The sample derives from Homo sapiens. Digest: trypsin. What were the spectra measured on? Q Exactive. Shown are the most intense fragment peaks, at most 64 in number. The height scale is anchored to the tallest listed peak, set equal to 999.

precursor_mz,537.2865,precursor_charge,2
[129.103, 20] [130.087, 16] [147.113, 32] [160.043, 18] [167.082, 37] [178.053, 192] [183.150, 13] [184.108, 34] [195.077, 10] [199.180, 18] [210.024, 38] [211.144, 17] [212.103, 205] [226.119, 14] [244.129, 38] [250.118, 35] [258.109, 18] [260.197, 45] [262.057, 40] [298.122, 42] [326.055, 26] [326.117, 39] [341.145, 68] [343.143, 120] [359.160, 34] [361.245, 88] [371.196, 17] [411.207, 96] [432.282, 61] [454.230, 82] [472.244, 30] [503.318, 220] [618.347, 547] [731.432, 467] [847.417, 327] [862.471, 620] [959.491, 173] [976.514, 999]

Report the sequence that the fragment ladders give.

For precursor m/z 537.2865 and charge 2+: neutral mass 1072.558 Da.

y series, read from the C-terminus, beginning at water plus a proton (19.018):
y1 147.113: +128.095 = K
y2 260.197: +113.084 = L/I
y3 361.245: +101.048 = T
y4 432.282: +71.037 = A
y5 503.318: +71.036 = A
y6 618.347: +115.029 = D
y7 731.432: +113.085 = L/I
y8 862.471: +131.039 = M
y9 976.514: +114.043 = N
Beyond the last y ion, up to the whole peptide (MH+): 97.05 = P

b series | from N-terminus | start H+ (1.007):
b2 212.103: +211.096 = a gap consistent with N + P
b3 343.143: +131.040 = M

Matched to PNMIDAATLK, 1072.559 Da calc. Telling L from I takes more than these masses.

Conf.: 99%
Peak identities:
| m/z | ion |
|---|---|
| 129.10 | y1-H2O |
| 130.09 | y1-NH3 |
| 147.11 | y1 |
| 184.11 | a2 |
| 195.08 | b2-NH3 |
| 212.10 | b2 |
| 226.12 | internal-AAT-H2O |
| 244.13 | internal-AAT |
| 258.11 | internal-DAA |
| 260.20 | y2 |
| 326.12 | b3-NH3 |
| 343.14 | b3 |
| 361.25 | y3 |
| 432.28 | y4 |
| 503.32 | y5 |
| 618.35 | y6 |
| 731.43 | y7 |
| 862.47 | y8 |
| 959.49 | y9-NH3 |
| 976.51 | y9 |